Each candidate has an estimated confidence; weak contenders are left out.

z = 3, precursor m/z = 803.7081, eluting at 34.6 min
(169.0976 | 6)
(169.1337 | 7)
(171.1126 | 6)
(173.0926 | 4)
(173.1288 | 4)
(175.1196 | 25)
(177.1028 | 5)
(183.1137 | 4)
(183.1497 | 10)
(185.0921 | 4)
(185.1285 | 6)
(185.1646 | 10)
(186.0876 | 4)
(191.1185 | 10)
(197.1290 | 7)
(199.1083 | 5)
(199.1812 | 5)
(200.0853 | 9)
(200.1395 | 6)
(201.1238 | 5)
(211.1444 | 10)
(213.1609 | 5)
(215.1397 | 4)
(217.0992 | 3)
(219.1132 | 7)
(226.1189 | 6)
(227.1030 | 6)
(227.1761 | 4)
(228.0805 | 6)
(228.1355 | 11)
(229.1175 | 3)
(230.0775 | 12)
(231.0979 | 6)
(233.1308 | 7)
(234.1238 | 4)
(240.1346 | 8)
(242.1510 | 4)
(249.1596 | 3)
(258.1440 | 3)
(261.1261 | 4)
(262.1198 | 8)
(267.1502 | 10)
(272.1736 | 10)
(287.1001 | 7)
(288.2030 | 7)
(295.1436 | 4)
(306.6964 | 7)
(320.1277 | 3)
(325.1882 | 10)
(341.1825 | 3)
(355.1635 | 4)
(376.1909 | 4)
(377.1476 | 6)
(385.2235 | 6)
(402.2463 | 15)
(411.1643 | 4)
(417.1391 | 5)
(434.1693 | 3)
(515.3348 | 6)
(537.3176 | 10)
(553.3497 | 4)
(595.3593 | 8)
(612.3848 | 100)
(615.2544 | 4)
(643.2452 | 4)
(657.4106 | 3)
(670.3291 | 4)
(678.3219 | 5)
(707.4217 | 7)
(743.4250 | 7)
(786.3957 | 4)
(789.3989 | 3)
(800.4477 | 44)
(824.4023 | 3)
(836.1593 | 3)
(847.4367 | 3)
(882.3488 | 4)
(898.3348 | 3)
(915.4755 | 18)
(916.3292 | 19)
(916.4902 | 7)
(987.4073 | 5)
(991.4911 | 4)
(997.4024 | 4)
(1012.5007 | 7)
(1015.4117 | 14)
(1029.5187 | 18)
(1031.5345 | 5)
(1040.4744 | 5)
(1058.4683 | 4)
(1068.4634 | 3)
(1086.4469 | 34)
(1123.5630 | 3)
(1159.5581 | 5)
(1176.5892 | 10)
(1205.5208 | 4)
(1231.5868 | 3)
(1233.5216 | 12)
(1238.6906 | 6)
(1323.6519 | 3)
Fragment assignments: y1 175.1196 | y2 288.2030 | y3 402.2463 | y4 515.3348 | y5 612.3848 | y5++ 306.6964 | y6 743.4250 | y7 800.4477 | y8 915.4755 | y9 1029.5187 | y10 1176.5892 | y11 1323.6519 | b3 320.1277 | b6 643.2452 | b10 1015.4117 | b11 1086.4469 | b12 1233.5216 | y3-NH3 385.2235 | y5-NH3 595.3593 | y9-NH3 1012.5007 | y10-NH3 1159.5581 | b9-H2O 898.3348 | b10-H2O 997.4024 | a2 177.1028 | a6 615.2544 | a12 1205.5208 | VA internal 171.1126 | PI-CO internal 183.1497 | AF-CO internal 191.1185 | IN-CO internal 200.1395 | PI internal 211.1444 | AF internal 219.1132 | IN internal 228.1355 | ND internal 230.0775 | FN-CO internal 234.1238 | FN internal 262.1198 | FF-CO internal 267.1502 | NDG internal 287.1001 | FF internal 295.1436 | PIN internal 325.1882 | FND internal 377.1476 | DHGT internal 411.1643 | FNDG internal 434.1693
Shortlist:
- GFDADHGTDVAFFNDGMPINLR (99%)
PTMs: none
Intensity explained: 63%
Cleavages seen: 14 of 21
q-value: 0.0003
Source protein: Putative TonB-dependent receptor (NITMOv2_0566, A0A0K2G8T2)
Measured neutral mass: 2408.102 Da
Residues the ladder does not order: G1-D3, A4-H6, G7-V10

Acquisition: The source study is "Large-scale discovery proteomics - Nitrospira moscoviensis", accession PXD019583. Species sampled: Nitrospira moscoviensis. Digestion: trypsin. For these measurements the instrument was Q Exactive.